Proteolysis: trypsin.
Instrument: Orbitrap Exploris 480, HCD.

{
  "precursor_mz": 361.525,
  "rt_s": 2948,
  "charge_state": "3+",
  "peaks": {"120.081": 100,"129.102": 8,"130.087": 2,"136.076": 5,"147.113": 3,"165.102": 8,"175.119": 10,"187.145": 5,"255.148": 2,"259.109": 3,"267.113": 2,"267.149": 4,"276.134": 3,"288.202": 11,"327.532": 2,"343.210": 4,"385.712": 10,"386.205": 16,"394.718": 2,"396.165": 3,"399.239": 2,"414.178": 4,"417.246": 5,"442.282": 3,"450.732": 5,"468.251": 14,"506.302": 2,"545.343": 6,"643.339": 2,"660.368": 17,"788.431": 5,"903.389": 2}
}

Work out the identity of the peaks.
120.081 Imm-F; 660.368 y5; 386.205 y6-NH3 2+; 468.251 y7 2+; 288.202 y2; 385.712 y6-H2O 2+; 175.119 y1; 545.343 y4; 788.431 y6; 417.246 y3; 267.149 a2; 276.134 FQ internal; 394.718 y6 2+; 643.339 y5-NH3; 399.239 y3-H2O

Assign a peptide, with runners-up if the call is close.
FFQDKELR
Reliability: high

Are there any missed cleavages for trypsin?
Missed after K5; count 1.

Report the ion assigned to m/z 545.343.
That peak, m/z 545.343, is y4: the last 4 residues (KELR), charge 1+.

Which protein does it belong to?
TBC1 domain family member 5 (Tbc1d5, Q80XQ2), residues 153 to 160 (shared; other genes: 1).

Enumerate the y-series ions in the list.
y1, y2, y3, y4, y5, y6 and y7.